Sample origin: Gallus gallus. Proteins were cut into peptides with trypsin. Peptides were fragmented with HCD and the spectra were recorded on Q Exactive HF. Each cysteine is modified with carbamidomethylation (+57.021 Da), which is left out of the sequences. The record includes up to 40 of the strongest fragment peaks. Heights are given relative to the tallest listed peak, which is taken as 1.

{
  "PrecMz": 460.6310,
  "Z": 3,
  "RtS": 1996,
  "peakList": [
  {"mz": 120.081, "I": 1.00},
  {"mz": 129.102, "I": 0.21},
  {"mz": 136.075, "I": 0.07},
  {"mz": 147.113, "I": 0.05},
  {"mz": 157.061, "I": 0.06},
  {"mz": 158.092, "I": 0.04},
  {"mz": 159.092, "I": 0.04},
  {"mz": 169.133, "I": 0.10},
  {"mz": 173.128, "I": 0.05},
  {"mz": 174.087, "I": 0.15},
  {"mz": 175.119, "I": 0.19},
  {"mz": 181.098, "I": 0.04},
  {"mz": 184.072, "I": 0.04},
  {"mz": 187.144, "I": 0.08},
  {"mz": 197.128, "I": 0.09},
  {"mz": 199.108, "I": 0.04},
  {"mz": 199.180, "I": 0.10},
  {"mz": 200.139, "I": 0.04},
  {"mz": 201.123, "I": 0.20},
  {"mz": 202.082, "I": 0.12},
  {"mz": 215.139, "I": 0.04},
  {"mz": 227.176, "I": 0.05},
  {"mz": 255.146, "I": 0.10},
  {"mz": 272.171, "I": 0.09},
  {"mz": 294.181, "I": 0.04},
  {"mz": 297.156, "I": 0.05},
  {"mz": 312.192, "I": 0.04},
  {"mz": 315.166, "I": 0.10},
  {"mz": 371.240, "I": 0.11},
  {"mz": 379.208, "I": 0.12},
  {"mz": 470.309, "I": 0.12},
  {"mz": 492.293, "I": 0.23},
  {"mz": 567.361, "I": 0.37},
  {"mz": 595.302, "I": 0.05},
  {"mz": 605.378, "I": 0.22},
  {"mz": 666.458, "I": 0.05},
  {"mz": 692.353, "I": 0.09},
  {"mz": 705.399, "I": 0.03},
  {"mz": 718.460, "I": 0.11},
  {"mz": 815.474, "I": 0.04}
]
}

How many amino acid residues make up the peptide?
Residues: 12.

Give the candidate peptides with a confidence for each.
ILKPTIFPVVPR
Confidence: confident
Close rivals: -

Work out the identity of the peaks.
Imm-F 120.081, y(1)-NH3 158.092, b(3)-H2O++ 169.133, y(1) 175.119, internal PT-H2O 181.098, internal TI-CO 187.144, internal PV 197.128, internal PT 199.108, a(2) 199.180, internal TI 215.139, b(2) 227.176, y(2)-NH3 255.146, y(2) 272.171, internal PTI-H2O 294.181, internal PTI 312.192, y(3) 371.240, y(4) 470.309, y(5) 567.361, b(6) 666.458